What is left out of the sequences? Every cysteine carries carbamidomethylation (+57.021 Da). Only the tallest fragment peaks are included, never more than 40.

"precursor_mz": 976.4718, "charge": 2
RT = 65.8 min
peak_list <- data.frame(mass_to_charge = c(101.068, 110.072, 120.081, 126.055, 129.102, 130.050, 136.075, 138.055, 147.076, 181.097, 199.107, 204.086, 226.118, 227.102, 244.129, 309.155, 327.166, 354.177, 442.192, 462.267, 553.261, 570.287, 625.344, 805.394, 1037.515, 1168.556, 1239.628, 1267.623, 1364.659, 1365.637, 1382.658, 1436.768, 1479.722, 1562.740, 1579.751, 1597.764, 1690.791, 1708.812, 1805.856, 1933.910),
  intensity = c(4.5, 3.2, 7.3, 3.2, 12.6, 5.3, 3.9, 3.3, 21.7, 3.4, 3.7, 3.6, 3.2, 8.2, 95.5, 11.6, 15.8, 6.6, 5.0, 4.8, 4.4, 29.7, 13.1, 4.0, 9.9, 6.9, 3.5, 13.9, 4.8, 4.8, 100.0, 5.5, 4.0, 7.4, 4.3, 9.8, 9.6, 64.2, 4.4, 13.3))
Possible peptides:
  KRNPEPWEMVDPTQPQ, high
Mods: none
Error: +1.7 ppm
Backbone bonds with an ion: 7 of 15
Species: Mus musculus
Matched peaks: 1382.66 [b11]; 244.13 [y2]; 1708.81 [b14]; 570.29 [y5]; 147.08 [y1]; 327.17 [internal PTQ]; 1267.62 [b10]; 625.34 [b5]; 309.16 [internal PTQ-H2O]; 1037.52 [b8]; 1690.79 [b14-H2O]; 227.10 [y2-NH3]; 1562.74 [b13-H2O]; 1168.56 [b9]; 354.18 [y3-H2O]; 130.05 [y1-NH3]; 442.19 [internal DPTQ]; 553.26 [y5-NH3]; 1805.86 [b15]; 199.11 [internal PT]; 1239.63 [a10]; 181.10 [internal PT-H2O]; 226.12 [y2-H2O]

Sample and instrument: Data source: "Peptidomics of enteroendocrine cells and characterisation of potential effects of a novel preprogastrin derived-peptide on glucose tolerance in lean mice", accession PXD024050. Species: Mus musculus. Take into account that no protease digestion was applied to these peptides. Acquisition was done on Q Exactive.